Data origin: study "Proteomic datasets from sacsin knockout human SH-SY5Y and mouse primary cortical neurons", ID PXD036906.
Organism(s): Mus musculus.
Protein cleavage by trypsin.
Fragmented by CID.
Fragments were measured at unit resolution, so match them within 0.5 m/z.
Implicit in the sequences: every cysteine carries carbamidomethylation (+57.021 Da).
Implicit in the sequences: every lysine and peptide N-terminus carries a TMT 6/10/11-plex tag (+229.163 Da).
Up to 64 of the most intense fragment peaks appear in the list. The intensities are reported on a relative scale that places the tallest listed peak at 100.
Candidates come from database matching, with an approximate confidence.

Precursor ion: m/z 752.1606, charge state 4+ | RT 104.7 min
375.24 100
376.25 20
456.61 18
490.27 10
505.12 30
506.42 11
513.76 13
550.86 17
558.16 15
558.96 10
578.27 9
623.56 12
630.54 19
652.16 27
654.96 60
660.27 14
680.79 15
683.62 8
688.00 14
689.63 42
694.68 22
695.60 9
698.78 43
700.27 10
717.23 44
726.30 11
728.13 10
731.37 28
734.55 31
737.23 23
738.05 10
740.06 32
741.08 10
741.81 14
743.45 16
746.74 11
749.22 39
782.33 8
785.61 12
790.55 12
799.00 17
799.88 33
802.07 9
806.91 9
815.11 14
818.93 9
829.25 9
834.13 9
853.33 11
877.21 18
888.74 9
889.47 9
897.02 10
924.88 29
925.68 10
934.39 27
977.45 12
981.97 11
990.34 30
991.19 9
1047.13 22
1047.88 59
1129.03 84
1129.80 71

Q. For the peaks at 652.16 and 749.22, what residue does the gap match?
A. The gap equals 97.06 and corresponds to proline (P), which has a residue mass of 97.05.

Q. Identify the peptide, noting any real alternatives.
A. GLGMTLSYLFREPATINYPFEK (firm)

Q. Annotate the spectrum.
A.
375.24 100 y4++
376.25 20 none
456.61 18 none
490.27 10 none
505.12 30 y2
506.42 11 none
513.76 13 y6++
550.86 17 none
558.16 15 none
558.96 10 none
578.27 9 none
623.56 12 none
630.54 19 none
652.16 27 y3
654.96 60 none
660.27 14 none
680.79 15 none
683.62 8 none
688.00 14 none
689.63 42 none
694.68 22 none
695.60 9 none
698.78 43 none
700.27 10 none
717.23 44 none
726.30 11 none
728.13 10 none
731.37 28 none
734.55 31 b11++
737.23 23 none
738.05 10 none
740.06 32 none
741.08 10 none
741.81 14 none
743.45 16 none
746.74 11 none
749.22 39 y4
782.33 8 none
785.61 12 none
790.55 12 none
799.00 17 none
799.88 33 b12++
802.07 9 none
806.91 9 none
815.11 14 none
818.93 9 none
829.25 9 none
834.13 9 none
853.33 11 none
877.21 18 none
888.74 9 none
889.47 9 b7
897.02 10 none
924.88 29 none
925.68 10 none
934.39 27 none
977.45 12 y14++
981.97 11 none
990.34 30 b16++
991.19 9 none
1047.13 22 none
1047.88 59 b17++
1129.03 84 b18++
1129.80 71 none